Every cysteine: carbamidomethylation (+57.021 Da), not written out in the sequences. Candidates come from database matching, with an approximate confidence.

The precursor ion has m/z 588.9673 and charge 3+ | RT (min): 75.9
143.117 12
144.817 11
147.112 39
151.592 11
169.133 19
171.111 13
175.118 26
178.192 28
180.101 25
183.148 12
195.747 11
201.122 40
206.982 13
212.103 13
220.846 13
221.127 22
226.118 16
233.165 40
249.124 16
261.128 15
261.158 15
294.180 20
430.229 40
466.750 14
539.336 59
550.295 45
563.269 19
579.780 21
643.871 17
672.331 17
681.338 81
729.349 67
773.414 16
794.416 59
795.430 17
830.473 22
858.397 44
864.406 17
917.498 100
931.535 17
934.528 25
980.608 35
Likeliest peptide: HEIAVMLLEGGANPDAK (near certain)
Elemental formula: C76H125N21O25S; Precursor error: -4.3 ppm; Intensity explained: 39%; Species: Homo sapiens; Measured neutral mass: 1763.880 Da
Interpreted peaks: 147.112 is y1; 430.229 is y4; 672.331 is y7; 729.349 is y8; 858.397 is y9; 226.118 is b4^2; 550.295 is b5; 681.338 is b6; 794.416 is b7; 201.122 is y2-NH3

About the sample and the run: In terms of species, the sample is from Homo sapiens. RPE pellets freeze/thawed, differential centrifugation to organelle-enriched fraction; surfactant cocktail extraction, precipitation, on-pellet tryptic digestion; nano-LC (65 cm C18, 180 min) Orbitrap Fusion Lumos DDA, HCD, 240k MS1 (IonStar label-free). Digested with trypsin. Note that the instrument was Orbitrap Fusion Lumos.